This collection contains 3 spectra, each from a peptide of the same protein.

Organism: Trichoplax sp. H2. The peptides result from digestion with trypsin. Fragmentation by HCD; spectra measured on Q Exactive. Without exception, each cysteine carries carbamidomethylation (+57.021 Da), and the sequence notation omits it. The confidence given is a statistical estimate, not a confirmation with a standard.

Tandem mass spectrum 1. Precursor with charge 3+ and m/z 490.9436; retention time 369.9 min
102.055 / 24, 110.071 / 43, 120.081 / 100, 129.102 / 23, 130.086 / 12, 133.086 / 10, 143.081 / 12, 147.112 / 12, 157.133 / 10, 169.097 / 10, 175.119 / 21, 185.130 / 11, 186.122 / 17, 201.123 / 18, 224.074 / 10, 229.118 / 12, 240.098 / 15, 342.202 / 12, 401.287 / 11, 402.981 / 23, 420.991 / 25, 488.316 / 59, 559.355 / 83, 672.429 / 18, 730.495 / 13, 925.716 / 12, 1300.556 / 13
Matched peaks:
y1+ +R	175.12
y3+ +LI	401.29
y4+ +S	488.32
y5+ +A	559.36
b2+ +LD	229.12
b3+ +I	342.20
a2+	201.12
Imm-E	102.06
Putative peptide: LDIAEQELASLIR
Estimated confidence: confident

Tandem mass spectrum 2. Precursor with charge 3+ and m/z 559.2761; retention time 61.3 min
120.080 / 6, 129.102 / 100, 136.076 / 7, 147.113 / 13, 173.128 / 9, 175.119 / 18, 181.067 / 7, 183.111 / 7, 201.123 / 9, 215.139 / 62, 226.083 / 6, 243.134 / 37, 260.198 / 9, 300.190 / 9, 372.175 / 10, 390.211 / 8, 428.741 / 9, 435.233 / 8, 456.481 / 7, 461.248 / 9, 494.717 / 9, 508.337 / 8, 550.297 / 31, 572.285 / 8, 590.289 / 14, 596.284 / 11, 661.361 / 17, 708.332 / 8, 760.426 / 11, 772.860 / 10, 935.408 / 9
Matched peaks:
y1+ +R	175.12
y3+ +NT	390.21
y4+ +A	461.25
y5+ +E	590.29
y8+ +DTE	935.41
y10++ +KQ	596.28
b2+ +LE	243.13
b3+ +E	372.18
y13-H2O++	772.86
a2+	215.14
Putative peptide: LEELKQDTEEANTR
Estimated confidence: confident

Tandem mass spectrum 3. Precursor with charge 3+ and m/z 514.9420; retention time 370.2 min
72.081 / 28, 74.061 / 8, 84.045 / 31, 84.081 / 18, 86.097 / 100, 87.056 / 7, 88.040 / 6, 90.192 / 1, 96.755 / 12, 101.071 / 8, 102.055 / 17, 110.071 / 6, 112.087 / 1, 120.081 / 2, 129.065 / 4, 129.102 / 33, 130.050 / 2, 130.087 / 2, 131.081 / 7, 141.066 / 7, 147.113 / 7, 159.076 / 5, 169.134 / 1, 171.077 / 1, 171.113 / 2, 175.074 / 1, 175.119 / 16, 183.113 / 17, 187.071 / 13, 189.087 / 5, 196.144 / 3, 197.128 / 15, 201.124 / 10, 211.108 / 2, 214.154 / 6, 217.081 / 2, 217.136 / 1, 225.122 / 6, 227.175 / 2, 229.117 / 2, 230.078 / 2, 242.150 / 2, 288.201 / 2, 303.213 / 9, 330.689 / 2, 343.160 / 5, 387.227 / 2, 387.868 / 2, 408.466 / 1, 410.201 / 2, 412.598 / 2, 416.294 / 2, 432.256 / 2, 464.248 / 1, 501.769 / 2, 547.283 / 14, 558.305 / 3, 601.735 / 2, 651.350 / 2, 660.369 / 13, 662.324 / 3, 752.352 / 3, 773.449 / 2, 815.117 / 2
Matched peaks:
y1+ +R	175.12
y2+ +K	303.21
y3+ +E	432.26
y4+ +D	547.28
y5+ +L	660.37
y5++	330.69
y6+ +L	773.45
y6++	387.23
y8++ +ND	501.77
y9++ +I	558.31
b2+ +QL	242.15
b2-NH3+	225.12
b4-H2O+	410.20
b7-H2O+	752.35
a1+	101.07
a2+	214.15
int(IND)	343.16
Imm-E-H2O	84.05
Imm-K-NH3	84.08
Imm-L/I	86.10
Imm-N	87.06
Imm-D	88.04
Imm-E	102.06
Imm-R-NH3	112.09
Putative peptide: QLGEINDLLDEKR
Estimated confidence: confident

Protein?
Tropomyosin (TRIADDRAFT_51860, B3RL32, Trichoplax adhaerens).

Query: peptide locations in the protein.
LEELKQDTEEANTR (11-24), LDIAEQELASLIR (39-51), QLGEINDLLDEKR (213-225).

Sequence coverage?
Residues covered: 40; residues in the protein: 245; coverage: 16%.